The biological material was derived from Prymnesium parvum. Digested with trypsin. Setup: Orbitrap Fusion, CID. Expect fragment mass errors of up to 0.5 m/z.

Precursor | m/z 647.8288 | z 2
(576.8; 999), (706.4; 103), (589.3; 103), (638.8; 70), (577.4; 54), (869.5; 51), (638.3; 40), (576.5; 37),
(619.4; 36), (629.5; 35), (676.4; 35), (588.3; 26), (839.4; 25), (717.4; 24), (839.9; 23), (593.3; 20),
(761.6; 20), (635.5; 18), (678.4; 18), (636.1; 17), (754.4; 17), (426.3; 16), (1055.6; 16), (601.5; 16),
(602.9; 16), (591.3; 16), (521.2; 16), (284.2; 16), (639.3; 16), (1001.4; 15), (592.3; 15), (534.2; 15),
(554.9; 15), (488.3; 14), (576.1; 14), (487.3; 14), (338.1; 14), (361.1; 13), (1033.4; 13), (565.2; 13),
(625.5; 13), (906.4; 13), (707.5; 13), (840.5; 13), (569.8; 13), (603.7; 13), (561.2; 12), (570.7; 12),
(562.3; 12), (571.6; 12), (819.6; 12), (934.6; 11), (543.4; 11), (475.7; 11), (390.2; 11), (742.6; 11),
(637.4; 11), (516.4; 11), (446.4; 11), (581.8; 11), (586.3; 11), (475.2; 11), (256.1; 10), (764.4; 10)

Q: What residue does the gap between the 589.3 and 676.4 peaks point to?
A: A difference of 87.1 is observed; it matches serine (S), residue mass 87.0.

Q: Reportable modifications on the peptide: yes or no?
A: None.

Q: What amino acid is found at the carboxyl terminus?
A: It is arginine (R).

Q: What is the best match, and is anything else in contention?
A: AAPWYSPLAYR
Match probability: 99%
Next best: -

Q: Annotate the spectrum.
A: 576.8 = y9^2 | 589.3 = b5 | 619.4 = y5 | 638.8 = p-H2O^2 | 676.4 = b6 | 706.4 = y6 | 707.5 = y6+i | 869.5 = y7